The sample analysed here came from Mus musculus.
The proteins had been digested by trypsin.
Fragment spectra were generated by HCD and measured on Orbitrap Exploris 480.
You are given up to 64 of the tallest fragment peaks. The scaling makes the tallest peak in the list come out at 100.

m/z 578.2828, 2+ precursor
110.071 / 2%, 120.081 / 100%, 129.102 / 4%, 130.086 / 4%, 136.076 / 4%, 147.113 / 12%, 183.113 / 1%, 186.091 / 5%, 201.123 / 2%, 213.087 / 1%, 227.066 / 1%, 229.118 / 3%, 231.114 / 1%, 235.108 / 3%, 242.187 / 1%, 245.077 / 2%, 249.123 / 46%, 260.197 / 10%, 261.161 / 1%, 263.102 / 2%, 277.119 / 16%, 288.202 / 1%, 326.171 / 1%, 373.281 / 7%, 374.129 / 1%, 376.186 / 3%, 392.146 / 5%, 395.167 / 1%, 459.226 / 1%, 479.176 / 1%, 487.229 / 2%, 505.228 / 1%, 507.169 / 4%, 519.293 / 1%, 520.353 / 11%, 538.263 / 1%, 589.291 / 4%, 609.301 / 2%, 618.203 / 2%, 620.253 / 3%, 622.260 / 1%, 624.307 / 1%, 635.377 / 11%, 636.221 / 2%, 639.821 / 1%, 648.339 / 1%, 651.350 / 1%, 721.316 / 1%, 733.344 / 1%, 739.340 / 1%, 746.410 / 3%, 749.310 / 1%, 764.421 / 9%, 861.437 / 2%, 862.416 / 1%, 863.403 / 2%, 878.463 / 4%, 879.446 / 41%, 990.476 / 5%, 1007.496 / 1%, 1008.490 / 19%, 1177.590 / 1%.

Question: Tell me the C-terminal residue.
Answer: Lysine, written K.

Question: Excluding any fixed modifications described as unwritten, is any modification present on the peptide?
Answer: Yes. Mods: deamidation on N5.

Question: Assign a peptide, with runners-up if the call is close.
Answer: FEDEN(deam)FILK
Match confidence: 99%

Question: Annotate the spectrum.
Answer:
y1+: 147.11
y2+: 260.20
y3+: 373.28
y4+: 520.35
y5+: 635.38
y6+: 764.42
y7+: 879.45
y8+: 1008.49
b2+: 277.12
b3+: 392.15
b5+: 636.22
y1-H2O+: 129.10
y1-NH3+: 130.09
y2-H2O+: 242.19
y6-H2O+: 746.41
y7-H2O+: 861.44
y7-NH3+: 862.42
y8-H2O+: 990.48
b5-H2O+: 618.20
a2+: 249.12
internal-ED-H2O: 227.07
internal-N(deam)F-CO: 235.11
internal-ED: 245.08
internal-FI: 261.16
internal-N(deam)F: 263.10
internal-N(deam)FI: 376.19
internal-EN(deam)FI: 505.23
imm. F: 120.08